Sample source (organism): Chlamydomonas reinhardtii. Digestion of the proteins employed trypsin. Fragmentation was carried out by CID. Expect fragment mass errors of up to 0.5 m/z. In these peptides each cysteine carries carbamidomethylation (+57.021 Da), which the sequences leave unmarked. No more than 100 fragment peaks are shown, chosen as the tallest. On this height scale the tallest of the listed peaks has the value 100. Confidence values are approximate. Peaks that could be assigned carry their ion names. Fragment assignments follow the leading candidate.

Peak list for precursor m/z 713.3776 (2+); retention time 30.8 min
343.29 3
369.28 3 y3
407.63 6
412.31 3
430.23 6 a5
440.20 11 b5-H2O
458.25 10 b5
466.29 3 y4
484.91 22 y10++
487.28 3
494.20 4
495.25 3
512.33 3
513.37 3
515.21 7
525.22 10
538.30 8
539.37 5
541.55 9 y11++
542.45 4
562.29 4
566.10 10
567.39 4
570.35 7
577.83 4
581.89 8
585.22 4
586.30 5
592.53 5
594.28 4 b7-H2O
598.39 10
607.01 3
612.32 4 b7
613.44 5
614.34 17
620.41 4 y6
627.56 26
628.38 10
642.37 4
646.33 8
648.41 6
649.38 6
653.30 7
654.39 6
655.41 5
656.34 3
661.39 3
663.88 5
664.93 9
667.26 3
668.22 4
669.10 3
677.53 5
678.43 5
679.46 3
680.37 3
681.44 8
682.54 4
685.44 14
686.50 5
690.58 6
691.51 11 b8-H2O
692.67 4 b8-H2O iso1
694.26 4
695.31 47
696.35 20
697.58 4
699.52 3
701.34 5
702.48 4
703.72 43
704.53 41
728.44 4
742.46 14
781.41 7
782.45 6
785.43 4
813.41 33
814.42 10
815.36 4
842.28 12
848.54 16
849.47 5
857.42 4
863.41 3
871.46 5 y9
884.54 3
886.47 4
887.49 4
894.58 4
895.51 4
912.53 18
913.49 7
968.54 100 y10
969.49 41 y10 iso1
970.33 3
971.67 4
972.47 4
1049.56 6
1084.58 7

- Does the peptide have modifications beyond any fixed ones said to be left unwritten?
  No modifications to list.

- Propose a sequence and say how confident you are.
  AEGSLPGPPPGPPPR, probability 0.99

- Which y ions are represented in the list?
  y3, y4, y6, y9, y10 and y11.

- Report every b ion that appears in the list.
  b5 and b7.